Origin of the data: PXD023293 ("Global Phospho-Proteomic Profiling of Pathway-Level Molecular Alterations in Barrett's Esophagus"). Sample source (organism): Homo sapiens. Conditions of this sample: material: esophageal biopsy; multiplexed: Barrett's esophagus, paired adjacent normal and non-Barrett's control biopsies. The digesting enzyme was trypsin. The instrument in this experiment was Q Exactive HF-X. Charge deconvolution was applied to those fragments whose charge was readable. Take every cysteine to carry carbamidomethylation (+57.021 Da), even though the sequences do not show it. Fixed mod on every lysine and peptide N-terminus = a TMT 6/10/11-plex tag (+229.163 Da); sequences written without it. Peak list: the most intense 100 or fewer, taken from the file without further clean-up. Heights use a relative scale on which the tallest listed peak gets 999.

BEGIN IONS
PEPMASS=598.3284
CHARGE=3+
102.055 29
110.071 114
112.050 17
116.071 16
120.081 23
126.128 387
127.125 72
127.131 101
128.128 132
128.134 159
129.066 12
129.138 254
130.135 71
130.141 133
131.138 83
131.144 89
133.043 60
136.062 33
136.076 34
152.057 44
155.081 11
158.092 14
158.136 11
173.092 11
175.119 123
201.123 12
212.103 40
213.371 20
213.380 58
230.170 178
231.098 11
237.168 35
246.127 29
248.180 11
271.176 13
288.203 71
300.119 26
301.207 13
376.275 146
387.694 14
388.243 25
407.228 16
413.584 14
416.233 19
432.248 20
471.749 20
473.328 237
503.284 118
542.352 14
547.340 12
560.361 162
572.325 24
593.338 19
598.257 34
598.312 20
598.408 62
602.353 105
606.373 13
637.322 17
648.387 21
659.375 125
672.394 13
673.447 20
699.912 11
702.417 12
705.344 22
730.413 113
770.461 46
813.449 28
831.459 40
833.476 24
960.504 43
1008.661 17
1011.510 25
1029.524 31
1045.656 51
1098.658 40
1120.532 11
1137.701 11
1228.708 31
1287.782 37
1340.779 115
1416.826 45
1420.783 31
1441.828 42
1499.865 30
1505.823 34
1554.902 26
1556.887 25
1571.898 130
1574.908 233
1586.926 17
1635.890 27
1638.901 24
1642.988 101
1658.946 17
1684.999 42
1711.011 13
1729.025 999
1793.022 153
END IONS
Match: AMAVGATECISPK
Reliability: almost certain
PTMs: only the fixed ones; Molecular formula: C71[13C]8H135N17[15N]2O23S2; Precursor error: +0.3 ppm; Share of listed intensity explained: 46%; Bond coverage: 12 of 12; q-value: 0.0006; Source protein: All-trans-retinol dehydrogenase [NAD(+)] ADH7 (ADH7, P40394); Protein positions: 244-256; Order taken from the database: none
Peak annotations:
reporter: 126.128
reporter: 129.138
y2+: 473.328
whole tag: 230.170
y3+: 560.361
reporter: 128.134
y1+: 376.275
reporter: 130.141
reporter: 128.128
b5+: 659.375
b3+: 503.284
b6+: 730.413
b4+: 602.353
reporter: 127.131
reporter: 131.144
reporter: 131.138
reporter: 127.125
reporter: 130.135
immonium C(cam): 133.043
b8+: 960.504
b7+: 831.459
y2++: 237.168
immonium E: 102.055
b7-H2O+: 813.449
y5+: 833.476
y4+: 673.447
b2+: 432.248
y3-H2O+: 542.352
b1+: 301.207
a6+: 702.417
b9+: 1120.532